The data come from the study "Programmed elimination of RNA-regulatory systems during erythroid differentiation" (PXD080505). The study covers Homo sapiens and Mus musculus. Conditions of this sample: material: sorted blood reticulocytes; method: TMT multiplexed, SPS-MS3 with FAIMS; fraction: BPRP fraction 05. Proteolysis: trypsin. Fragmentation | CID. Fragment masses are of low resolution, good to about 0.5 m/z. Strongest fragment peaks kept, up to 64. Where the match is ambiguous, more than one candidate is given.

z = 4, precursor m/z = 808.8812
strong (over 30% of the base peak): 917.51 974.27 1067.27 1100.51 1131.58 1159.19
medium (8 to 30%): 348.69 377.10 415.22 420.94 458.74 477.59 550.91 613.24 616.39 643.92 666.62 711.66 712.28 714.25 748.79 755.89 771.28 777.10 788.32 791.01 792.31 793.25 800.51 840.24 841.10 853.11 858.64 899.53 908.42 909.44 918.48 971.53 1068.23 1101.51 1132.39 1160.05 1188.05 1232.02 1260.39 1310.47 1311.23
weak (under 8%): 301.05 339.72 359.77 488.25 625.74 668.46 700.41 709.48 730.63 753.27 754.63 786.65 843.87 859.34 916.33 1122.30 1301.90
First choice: [TMT6plex]-ANPTTGSLEWLEEDEHYDYHQEIAR 99%
Molecular formula: C139[13C]4H207N36[15N]O49
Monoisotopic mass: 3231.4948 Da
Backbone bonds with an ion: 16 of 24
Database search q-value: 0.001
From protein: Protein arginine N-methyltransferase 7 (Prmt7, Q922X9)
Taxon: Mus musculus
Observed mass: 3231.496 Da
Matched peaks: 301.05 [b1]; 415.22 [b2]; 458.74 [y7++]; 488.25 [y4]; 613.24 [b4]; 616.39 [y5]; 700.41 [b11++]; 714.25 [b5]; 730.63 [y11++]; 755.89 [b12-H2O++]; 771.28 [b6]; 788.32 [y12++]; 843.87 [y13-H2O++]; 853.11 [y13++]; 916.33 [y7]; 917.51 [y14++]; 971.53 [b8]; 974.27 [y15++]; 1067.27 [y16++]; 1100.51 [b9]; 1131.58 [y17++]; 1159.19 [b18++]; 1188.05 [y18++]; 1260.39 [y20++]; 1310.47 [y21++]